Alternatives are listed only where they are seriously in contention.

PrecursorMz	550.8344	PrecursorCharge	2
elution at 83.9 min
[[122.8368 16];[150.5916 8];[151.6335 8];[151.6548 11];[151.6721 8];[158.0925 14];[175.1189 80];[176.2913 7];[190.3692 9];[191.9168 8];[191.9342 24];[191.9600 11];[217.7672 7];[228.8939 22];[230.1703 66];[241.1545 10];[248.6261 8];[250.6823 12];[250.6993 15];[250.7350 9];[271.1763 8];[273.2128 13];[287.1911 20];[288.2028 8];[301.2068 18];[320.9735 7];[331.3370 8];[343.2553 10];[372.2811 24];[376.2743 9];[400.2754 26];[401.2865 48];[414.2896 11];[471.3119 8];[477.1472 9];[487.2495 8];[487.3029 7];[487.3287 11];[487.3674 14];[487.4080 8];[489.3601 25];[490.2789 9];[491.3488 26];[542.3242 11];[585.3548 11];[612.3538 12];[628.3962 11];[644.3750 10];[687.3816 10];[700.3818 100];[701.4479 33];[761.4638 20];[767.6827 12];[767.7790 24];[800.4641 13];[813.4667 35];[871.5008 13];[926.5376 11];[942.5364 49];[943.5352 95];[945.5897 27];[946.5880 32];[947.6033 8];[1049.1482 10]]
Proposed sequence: (+229.16)-AIGNDLLR
Conf.: secure, 99%
Modifications: a TMT 6/10/11-plex tag on the N-terminus
Molecular formula: C45[13C]4H86N13[15N]O14
Theoretical neutral mass: 1099.6552 Da
Mass error: -0.9 ppm
Explained intensity: 37%
Cleavages seen: 7 of 7
Precursor neutral mass: 1099.654 Da
Stretches of unproven order: none
Fragment ions: 158.0925 -> y1-NH3 | 175.1189 -> y1 | 230.1703 -> cleaved tag | 271.1763 -> y2-NH3 | 273.2128 -> a1 | 288.2028 -> y2 | 301.2068 -> b1 | 401.2865 -> y3 | 414.2896 -> b2 | 471.3119 -> b3 | 542.3242 -> parent-NH3++ | 585.3548 -> b4 | 687.3816 -> y6 | 700.3818 -> b5 | 800.4641 -> y7 | 813.4667 -> b6

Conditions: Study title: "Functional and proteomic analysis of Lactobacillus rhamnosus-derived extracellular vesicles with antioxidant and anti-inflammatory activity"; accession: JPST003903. The material is from Lacticaseibacillus rhamnosus. Conditions of this sample: strain: BS-Pro-8 (KCTC 15876BP); material: bacterial vesicles (extracellular vesicles and cell-derived vesicles, pooled); method: TMT 6-plex, nano-LC C18, Orbitrap Exploris 480; tmt channels: extracellular vesicles and cell-derived vesicles. enzyme=trypsin. MS2 fragmentation method: HCD.